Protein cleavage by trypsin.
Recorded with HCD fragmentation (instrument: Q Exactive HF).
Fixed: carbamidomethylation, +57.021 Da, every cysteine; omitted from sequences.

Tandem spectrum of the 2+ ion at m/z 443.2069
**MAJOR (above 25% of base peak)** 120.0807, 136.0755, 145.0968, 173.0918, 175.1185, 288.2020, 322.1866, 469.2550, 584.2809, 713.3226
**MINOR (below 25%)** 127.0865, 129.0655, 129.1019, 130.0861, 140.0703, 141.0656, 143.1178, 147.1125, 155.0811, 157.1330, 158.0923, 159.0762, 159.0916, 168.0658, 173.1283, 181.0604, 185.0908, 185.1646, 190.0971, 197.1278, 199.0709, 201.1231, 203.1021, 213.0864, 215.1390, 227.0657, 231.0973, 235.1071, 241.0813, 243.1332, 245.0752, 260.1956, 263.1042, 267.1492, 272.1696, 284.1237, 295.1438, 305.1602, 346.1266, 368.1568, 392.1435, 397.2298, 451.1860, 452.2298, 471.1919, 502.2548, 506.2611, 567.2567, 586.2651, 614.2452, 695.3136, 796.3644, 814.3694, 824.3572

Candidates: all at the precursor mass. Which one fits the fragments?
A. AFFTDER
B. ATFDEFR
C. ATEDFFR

C (ATEDFFR). Match counts for b and y ions: 2 for A, 5 for B and 7 for C.

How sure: 99%
Fragment matches: Imm-F (120.0807), a2 (145.0968), b2-H2O (155.0811), y1-NH3 (158.0923), b2 (173.0918), y1 (175.1185), internal TE-CO (203.1021), internal TE-H2O (213.0864), internal ED-H2O (227.0657), internal TE (231.0973), internal DF-CO (235.1071), internal ED (245.0752), internal DF (263.1042), internal FF-CO (267.1492), b3-H2O (284.1237), internal FF (295.1438), y2-NH3 (305.1602), y2 (322.1866), internal TED (346.1266), internal EDF (392.1435), y3-NH3 (452.2298), y3 (469.2550), y4-NH3 (567.2567), y4 (584.2809), y5-H2O (695.3136), y5 (713.3226), y6-H2O (796.3644), y6 (814.3694)